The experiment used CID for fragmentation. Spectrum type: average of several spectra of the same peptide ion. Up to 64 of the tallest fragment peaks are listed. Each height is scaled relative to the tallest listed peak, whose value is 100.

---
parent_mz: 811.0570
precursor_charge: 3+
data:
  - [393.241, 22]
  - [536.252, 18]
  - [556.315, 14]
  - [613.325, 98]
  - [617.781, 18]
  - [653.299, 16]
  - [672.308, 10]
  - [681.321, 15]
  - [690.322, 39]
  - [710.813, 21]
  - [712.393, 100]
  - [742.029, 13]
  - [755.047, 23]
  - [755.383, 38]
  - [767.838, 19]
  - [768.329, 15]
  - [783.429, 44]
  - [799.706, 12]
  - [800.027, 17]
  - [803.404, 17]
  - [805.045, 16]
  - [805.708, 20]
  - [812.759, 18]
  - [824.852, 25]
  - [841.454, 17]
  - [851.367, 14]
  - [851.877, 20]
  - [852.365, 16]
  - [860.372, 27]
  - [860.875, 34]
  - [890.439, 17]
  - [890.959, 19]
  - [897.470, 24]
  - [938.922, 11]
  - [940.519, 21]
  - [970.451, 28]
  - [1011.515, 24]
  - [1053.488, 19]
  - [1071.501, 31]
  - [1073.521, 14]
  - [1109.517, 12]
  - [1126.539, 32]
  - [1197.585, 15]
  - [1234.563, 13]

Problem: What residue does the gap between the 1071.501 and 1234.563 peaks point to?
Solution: A difference of 163.062 is observed; it matches tyrosine (Y), residue mass 163.063.

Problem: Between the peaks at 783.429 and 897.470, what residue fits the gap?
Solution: Here the gap is 114.041, a match for asparagine (N) with its residue mass of 114.043.

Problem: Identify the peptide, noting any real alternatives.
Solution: DADGLTHFLTYADNNAVGYFVK 99%

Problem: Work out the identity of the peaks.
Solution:
m/z 393.241: y3
m/z 536.252: b10^2
m/z 613.325: y5
m/z 617.781: b11^2
m/z 653.299: b12^2
m/z 672.308: y12-NH3^2
m/z 710.813: b13^2
m/z 712.393: y6
m/z 767.838: b14^2
m/z 768.329: b14^2 isotope
m/z 783.429: y7
m/z 805.045: precursor-H2O^3
m/z 824.852: b15^2
m/z 851.367: b16-H2O^2
m/z 851.877: b16-H2O^2 isotope
m/z 852.365: b16-H2O^2 2nd isotope
m/z 860.372: b16^2
m/z 860.875: b16^2 isotope
m/z 897.470: y8
m/z 970.451: b9
m/z 1011.515: y9
m/z 1053.488: b10-H2O
m/z 1071.501: b10
m/z 1109.517: y10-NH3
m/z 1126.539: y10
m/z 1197.585: y11
m/z 1234.563: b11

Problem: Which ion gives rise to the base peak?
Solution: The peak at m/z 712.393 is assigned to y6, which represents the last 6 residues (VGYFVK), charge 1+.

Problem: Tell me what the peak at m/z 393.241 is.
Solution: The peak at m/z 393.241 is y3: the last 3 residues (FVK), charge 1+.

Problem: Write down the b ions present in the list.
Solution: b9, b10, b11, b12, b13, b14, b15 and b16.